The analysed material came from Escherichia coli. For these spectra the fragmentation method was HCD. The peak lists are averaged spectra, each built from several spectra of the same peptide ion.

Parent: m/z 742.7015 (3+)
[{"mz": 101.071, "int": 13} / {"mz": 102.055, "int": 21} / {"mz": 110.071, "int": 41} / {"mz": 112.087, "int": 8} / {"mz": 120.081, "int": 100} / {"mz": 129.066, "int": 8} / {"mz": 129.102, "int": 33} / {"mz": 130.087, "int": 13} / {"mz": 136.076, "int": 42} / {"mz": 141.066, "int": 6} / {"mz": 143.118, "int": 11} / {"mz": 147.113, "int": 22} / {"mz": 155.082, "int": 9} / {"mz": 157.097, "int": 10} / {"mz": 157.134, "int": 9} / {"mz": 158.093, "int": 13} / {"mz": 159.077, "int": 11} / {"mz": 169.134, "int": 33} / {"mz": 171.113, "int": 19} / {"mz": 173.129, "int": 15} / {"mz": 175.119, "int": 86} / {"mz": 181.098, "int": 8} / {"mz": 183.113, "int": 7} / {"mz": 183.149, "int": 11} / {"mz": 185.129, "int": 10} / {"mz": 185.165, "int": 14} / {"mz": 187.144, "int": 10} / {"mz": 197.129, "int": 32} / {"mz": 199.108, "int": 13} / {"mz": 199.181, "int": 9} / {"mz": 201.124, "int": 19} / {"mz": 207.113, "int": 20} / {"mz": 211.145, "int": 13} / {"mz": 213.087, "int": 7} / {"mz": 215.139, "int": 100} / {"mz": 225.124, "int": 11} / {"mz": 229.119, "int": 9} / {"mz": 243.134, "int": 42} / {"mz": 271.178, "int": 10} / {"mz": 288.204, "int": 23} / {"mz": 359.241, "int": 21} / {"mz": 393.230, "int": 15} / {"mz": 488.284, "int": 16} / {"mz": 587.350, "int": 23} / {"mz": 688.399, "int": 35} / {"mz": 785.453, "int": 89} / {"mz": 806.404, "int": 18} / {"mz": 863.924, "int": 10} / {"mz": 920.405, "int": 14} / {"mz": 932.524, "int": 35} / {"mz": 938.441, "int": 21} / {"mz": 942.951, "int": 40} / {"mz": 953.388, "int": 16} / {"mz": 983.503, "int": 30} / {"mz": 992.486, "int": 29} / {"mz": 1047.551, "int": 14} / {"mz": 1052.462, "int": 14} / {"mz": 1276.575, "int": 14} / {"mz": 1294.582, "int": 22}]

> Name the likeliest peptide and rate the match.
ELVGTDATEVAADFPTVEALR with a sodium ion in place of a proton (+21.982 Da); the site is not settled
Posterior probability: 0.99

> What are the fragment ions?
a1: 102.06
imm. R-NH3: 112.09
imm. F: 120.08
int(VG-CO): 129.10
int(GT-H2O): 141.07
int(VA-CO): 143.12
int(VG): 157.10
int(AL-CO): 157.13
y1-NH3: 158.09
int(GT): 159.08
int(VA): 171.11
int(TV-CO): 173.13
y1: 175.12
int(PT-H2O): 181.10
int(TV-H2O): 183.11
int(AL): 185.13
int(PT): 199.11
int(TV): 201.12
a2: 215.14
b2-H2O: 225.12
int(VE): 229.12
b2: 243.13
y2-NH3: 271.18
y2: 288.20
y3: 359.24
y7 2+: 393.23
y4: 488.28
y5: 587.35
y6: 688.40
y7: 785.45
y15 2+: 806.40
y16 2+: 863.92
b9-H2O: 920.41
y8: 932.52
y18 2+: 942.95
y19 2+: 992.49
y9: 1047.55
b13-H2O: 1276.58
b13: 1294.58

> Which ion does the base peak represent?
Ion: imm. F. m/z: 120.081. Corresponds to the immonium ion of phenylalanine.

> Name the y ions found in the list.
y1, y2, y3, y4, y5, y6, y7, y8, y9, y15, y16, y18 and y19.

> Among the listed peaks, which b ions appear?
b2 and b13.

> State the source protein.
Molybdopterin synthase sulfur carrier subunit (moaD, P30748), residues 12 to 32.